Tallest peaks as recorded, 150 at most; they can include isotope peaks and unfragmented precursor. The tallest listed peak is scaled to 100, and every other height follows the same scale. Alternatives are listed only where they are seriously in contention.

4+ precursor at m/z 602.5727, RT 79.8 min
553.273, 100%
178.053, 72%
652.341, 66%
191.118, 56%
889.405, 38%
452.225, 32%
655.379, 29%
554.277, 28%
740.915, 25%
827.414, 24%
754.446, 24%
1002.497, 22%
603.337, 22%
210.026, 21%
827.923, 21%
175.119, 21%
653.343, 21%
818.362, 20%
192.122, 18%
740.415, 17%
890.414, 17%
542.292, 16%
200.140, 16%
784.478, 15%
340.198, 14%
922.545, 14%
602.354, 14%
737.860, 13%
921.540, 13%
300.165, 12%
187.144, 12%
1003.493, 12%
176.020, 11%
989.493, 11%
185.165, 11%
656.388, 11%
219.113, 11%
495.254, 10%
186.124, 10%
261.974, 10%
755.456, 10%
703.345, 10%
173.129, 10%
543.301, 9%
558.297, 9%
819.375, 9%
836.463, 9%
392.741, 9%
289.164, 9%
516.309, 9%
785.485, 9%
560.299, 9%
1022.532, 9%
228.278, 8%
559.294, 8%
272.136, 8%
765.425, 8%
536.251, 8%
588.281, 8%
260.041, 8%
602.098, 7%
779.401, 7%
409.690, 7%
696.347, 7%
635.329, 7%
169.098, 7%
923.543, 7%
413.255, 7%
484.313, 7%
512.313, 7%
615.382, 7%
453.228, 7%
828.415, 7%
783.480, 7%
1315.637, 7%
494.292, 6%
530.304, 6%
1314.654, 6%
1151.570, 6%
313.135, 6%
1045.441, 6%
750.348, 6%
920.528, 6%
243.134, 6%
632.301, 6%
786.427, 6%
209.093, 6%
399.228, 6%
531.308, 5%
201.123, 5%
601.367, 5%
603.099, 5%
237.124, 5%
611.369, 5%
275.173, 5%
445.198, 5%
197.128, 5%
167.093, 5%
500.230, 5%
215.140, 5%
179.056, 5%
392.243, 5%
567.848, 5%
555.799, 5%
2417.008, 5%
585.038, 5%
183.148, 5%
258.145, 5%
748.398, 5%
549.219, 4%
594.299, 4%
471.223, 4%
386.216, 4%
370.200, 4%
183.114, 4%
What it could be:
- (cam)-NKLELVPGGKYEADALVTYNR (70%)
Measured neutral mass: 2406.262 Da
Labelled peaks: y1 (175.119), y2 (289.164), y3 (452.225), y4 (553.273), y5 (652.341), y6 (765.425), y7 (836.463), y9 (1022.532), y10 (1151.570), y15^2 (827.414), b2 (300.165), b3 (413.255), b4 (542.292), b5 (655.379), b6 (754.446), y2-17 (272.136), y4-17 (536.251), y6-17 (748.398), y18-17^2 (989.493), internal PGGK (340.198), internal KLEL (484.313), internal PGGKYE (632.301), y3 M+1 (453.228), b4 M+1 (543.301), y4 M+1 (554.277), y5 M+1 (653.343), b5 M+1 (656.388), b6 M+1 (755.456)

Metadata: Sample origin: Temnothorax nylanderi. The digestion used trypsin. Acquired on Q Exactive HF with HCD.